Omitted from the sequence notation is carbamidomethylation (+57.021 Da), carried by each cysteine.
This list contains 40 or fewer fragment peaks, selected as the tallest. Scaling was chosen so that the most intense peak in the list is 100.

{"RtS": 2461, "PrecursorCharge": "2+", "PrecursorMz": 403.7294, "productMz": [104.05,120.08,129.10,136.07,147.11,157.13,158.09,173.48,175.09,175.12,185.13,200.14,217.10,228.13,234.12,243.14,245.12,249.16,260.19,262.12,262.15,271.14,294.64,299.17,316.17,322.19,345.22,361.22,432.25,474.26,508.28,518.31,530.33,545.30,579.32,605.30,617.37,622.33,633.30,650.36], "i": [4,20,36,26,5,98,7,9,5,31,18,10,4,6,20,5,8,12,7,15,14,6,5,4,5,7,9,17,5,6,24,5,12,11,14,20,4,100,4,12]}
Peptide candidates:
* AINFVSR - confident
Mods: none
Chemical formula: C36H59N11O10
Error: -0.5 ppm
Bond coverage: 5 of 6
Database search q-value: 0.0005
Residues whose order the peaks leave open: A1-I2
Ions assigned:
120.08 imm(F)
157.13 a2
158.09 y1-NH3
175.12 y1
185.13 b2
200.14 int(IN-CO)
228.13 int(IN)
234.12 int(NF-CO)
245.12 y2-NH3
262.12 int(NF)
262.15 y2
299.17 b3
361.22 y3
508.28 y4
605.30 y5-NH3
622.33 y5

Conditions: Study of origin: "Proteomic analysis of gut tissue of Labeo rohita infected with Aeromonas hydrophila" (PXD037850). Organism: Labeo rohita. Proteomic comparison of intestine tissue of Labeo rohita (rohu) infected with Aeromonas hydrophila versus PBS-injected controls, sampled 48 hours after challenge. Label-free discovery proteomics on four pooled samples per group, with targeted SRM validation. The peptides result from digestion with trypsin. The measurements used Orbitrap Fusion as the mass spectrometer and HCD for fragmentation.